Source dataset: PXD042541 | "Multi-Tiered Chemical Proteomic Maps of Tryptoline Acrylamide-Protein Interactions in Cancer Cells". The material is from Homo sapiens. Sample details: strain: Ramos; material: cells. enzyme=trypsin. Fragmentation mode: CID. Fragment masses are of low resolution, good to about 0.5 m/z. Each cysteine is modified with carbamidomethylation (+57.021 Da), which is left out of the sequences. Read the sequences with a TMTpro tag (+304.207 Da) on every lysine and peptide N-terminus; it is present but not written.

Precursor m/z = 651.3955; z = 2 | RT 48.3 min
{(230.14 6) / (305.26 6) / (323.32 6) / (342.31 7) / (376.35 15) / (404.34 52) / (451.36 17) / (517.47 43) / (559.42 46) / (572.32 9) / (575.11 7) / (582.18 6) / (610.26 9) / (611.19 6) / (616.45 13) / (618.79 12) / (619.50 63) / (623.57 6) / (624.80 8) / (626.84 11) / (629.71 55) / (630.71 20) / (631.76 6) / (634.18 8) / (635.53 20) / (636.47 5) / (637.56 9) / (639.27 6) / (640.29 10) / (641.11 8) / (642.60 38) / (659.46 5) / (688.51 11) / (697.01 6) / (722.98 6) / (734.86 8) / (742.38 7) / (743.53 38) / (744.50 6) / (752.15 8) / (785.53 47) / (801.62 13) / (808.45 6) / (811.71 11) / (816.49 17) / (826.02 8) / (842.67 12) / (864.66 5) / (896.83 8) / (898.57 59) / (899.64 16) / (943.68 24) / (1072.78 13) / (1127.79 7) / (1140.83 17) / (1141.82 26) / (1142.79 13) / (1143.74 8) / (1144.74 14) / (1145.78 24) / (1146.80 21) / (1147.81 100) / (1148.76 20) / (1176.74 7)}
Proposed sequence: VLPEVTPSR (confident, 99%)
Formula: C52[13C]7H101N13[15N]2O17
Calculated mass: 1300.7675 Da
Explained intensity: 37%
Backbone bonds with an ion: 7 of 8
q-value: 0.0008
From protein: E3 ubiquitin-protein ligase MYCBP2 (MYCBP2, O75592)
Residues: 4065-4073
Order taken from the database: P7-S8
Assignments:
559.42: y5
688.51: y6
785.53: y7
898.57: y8
404.34: b1
517.47: b2
743.53: b4
842.67: b5
943.68: b6
1127.79: b8
342.31: y3-NH3
376.35: a1
642.60: p-H2O 2+
744.50: b4 isotope
899.64: y8 isotope